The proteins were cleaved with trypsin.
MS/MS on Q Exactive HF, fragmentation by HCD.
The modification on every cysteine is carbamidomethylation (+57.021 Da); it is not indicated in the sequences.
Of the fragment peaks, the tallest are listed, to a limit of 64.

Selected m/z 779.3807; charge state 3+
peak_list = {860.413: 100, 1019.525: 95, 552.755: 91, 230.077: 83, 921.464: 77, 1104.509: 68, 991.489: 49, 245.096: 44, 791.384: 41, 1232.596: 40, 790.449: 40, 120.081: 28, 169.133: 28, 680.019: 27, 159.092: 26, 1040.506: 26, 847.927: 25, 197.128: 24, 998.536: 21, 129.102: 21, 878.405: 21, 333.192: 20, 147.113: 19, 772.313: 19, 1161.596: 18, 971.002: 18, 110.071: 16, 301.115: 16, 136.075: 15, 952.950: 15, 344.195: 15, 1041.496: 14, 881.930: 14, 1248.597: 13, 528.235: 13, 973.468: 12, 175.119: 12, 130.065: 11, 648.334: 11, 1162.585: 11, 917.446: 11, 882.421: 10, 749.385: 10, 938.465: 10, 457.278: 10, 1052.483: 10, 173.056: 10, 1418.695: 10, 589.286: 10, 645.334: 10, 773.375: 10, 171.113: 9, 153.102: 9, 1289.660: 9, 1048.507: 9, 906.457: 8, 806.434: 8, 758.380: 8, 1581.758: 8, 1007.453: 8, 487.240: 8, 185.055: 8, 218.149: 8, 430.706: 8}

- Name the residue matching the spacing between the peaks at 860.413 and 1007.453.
  A difference of 147.040 is observed; it matches methionine (M) with oxidation, residue mass 147.035.

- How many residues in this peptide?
  20 amino acid residues.

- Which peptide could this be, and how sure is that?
  #1 KFEAEWSLIGAPM[+15.9949]PDSLDWK (confidence 99%)

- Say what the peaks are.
  120.081 (immonium F) | 129.102 (y1-H2O) | 147.113 (y1) | 159.092 (immonium W) | 333.192 (y2) | 430.706 (y7(2+)) | 487.240 (b8-H2O(2+)) | 552.755 (y9(2+)) | 648.334 (y5) | 773.375 (y14(2+)) | 860.413 (y7) | 878.405 (b7) | 973.468 (b8-H2O) | 991.489 (b8) | 1007.453 (y8) | 1040.506 (y9-CH4SO) | 1104.509 (y9) | 1161.596 (b10)
Apparently also in the isolation window: DGGAPVFLYEYQHAPSFLQAK/3 at m/z 780.06, with 173.056 (b2) | 218.149 (y2) | 230.077 (b3) | 301.115 (b4) | 790.449 (y7) | 998.536 (y9) | 1289.660 (y11)